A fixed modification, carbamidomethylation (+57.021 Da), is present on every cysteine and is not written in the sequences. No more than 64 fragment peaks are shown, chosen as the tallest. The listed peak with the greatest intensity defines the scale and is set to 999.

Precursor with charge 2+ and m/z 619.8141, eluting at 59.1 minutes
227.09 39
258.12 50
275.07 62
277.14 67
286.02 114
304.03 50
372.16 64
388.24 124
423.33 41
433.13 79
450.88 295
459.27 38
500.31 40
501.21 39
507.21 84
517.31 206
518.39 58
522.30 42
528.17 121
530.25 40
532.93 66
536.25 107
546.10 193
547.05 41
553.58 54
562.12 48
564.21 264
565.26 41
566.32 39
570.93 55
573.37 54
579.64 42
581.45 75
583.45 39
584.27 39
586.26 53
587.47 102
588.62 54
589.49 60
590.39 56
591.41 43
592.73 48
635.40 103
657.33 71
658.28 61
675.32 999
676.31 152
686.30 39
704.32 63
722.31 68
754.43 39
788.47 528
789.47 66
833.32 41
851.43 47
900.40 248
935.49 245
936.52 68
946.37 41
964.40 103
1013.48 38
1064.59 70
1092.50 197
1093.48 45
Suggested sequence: SSEFLASEIQK
Match probability: 0.99
Formula: C54H87N13O20 | Monoisotopic mass: 1237.6190 Da | Backbone bonds with an ion: 9 of 10 | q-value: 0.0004 | Species: Mesomycoplasma hyopneumoniae | Neutral mass: 1237.614 Da | Termini: one end was not made by the enzyme | Residues the ladder does not order: none
Peak labels: 675.32 is y6, 788.47 is y7, 564.21 is b5, 935.49 is y8, 517.31 is y4, 1092.50 is b10, 676.31 is y6 isotope, 388.24 is y3, 286.02 is b3-H2O, 536.25 is a5, 635.40 is b6, 964.40 is b9, 433.13 is b4-H2O, 657.33 is y6-H2O, 1064.59 is y9, 722.31 is b7, 789.47 is y7 isotope, 704.32 is b7-H2O, 275.07 is y2, 518.39 is y4 isotope, 586.26 is y5-H2O, 258.12 is y2-NH3, 304.03 is b3, 851.43 is b8, 1093.48 is b10 isotope, 565.26 is b5 isotope, 833.32 is b8-H2O, 946.37 is b9-H2O, 500.31 is y4-NH3

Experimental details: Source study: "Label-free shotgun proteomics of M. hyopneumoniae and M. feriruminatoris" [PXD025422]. The study covers Mesomycoplasma hyopneumoniae 232 and Mycoplasma feriruminatoris. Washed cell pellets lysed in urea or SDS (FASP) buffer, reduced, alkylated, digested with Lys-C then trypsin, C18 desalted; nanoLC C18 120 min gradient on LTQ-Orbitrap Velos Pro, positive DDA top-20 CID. Proteolysis was carried out with trypsin. Instrument: LTQ Orbitrap Velos; fragmentation: CID. MS2 resolution: low (0.5 m/z tolerance).